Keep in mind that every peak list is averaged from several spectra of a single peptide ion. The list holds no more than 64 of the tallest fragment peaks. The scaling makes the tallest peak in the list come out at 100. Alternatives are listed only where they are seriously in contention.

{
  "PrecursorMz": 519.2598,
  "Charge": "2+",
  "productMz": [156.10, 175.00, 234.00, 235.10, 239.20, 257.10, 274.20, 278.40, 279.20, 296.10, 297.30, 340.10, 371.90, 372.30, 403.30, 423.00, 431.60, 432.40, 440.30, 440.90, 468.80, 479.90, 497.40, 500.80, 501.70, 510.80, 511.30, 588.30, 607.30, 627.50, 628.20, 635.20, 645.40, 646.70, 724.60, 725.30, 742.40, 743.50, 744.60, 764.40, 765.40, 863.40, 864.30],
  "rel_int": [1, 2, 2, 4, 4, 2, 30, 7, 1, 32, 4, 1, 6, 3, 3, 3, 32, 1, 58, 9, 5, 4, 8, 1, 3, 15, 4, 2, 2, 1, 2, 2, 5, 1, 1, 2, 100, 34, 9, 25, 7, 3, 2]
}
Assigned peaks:
175.00 y1 +R
274.20 y2 +V
403.30 y3 +E
645.40 y5 +QN
742.40 y6 +P
371.90 y6++
440.30 y7++ +H
468.80 y8++ +G
296.10 b3 +TGH
764.40 b7
863.40 b8 +V
257.10 y2-NH3
725.30 y6-NH3
743.50 y6 iso1
765.40 b7 iso1
864.30 b8 iso1
Possible sequences:
  TGHPQNEVR (near certain)
Modifications: none; Matched intensity: 71%; Source protein: Bifunctional glutathionylspermidine synthetase/amidase (gss, P0AES0); Residues: 466-474; Residues whose order the peaks leave open: Q5-N6

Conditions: Sample source (organism): Escherichia coli. Peptide fragmentation: CID. The fragment scans are low resolution (about ±0.5 m/z).